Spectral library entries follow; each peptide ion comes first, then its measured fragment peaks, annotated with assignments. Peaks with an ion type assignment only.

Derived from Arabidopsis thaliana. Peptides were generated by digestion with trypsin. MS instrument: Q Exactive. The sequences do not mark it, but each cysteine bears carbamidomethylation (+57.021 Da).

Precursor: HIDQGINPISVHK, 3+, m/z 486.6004
794.455 ... 5 y7 | 778.380 ... 6 b7 | 680.411 ... 32 y6 | 664.334 ... 9 b6 | 583.357 ... 5 y5 | 551.257 ... 80 b5 | 534.302 ... 5 internal PISVH | 534.231 ... 5 b5-NH3
523.263 ... 5 a5 | 470.272 ... 30 y4 | 366.179 ... 5 b3 | 348.166 ... 10 b3-H2O | 340.707 ... 6 y6++ | 324.162 ... 2 b6-NH3++ | 284.171 ... 30 y2 | 266.162 ... 13 y2-H2O
251.150 ... 23 b2 | 223.156 ... 23 a2 | 147.113 ... 18 y1 | 130.086 ... 17 y1-NH3 | 129.102 ... 100 y1-H2O | 110.072 ... 86 immonium H | 101.072 ... 4 immonium Q
ID confidence: 99%

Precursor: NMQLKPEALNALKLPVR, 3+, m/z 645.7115
1320.811 ... 39 y12 | 912.470 ... 10 b8 | 910.592 ... 51 y8 | 796.541 ... 25 y7 | 725.507 ... 36 y6 | 724.953 ... 5 y13++ | 660.905 ... 43 y12++ | 612.420 ... 79 y5
484.325 ... 67 y4 | 374.149 ... 47 b3 | 371.241 ... 56 y3 | 298.141 ... 36 internal PEA | 246.092 ... 10 b2 | 218.096 ... 28 a2 | 175.119 ... 100 y1
ID confidence: 99%

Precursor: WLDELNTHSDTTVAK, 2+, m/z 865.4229
1430.666 ... 22 y13 | 1413.620 ... 6 b12 | 1395.615 ... 4 b12-H2O | 1211.536 ... 2 b10 | 1186.612 ... 14 y11 | 1073.523 ... 27 y10 | 959.479 ... 17 y9 | 858.428 ... 38 y8
721.372 ... 20 y7 | 544.238 ... 19 b4 | 519.311 ... 16 y5 | 418.261 ... 4 y4 | 415.198 ... 21 b3 | 358.161 ... 22 internal LDE | 317.219 ... 8 y3 | 300.169 ... 13 b2
272.176 ... 100 a2 | 245.077 ... 14 internal DE | 229.118 ... 11 internal LD | 218.150 ... 65 y2 | 201.122 ... 6 y2-NH3 | 159.092 ... 82 immonium W | 147.113 ... 39 y1 | 130.087 ... 23 y1-NH3
129.102 ... 36 y1-H2O
ID confidence: 99%

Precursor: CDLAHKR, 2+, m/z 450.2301
739.420 ... 20 y6 | 624.396 ... 42 y5 | 511.310 ... 88 y4 | 441.717 ... 16 p-NH3++ | 440.274 ... 44 y3 | 389.150 ... 14 b3 | 303.214 ... 27 y2 | 276.065 ... 81 b2
266.162 ... 16 internal HK | 175.119 ... 93 y1 | 133.043 ... 63 a1 | 112.088 ... 16 immonium R-NH3 | 110.072 ... 100 immonium H | 86.097 ... 59 immonium L/I | 84.082 ... 84 immonium K-NH3
ID confidence: 99%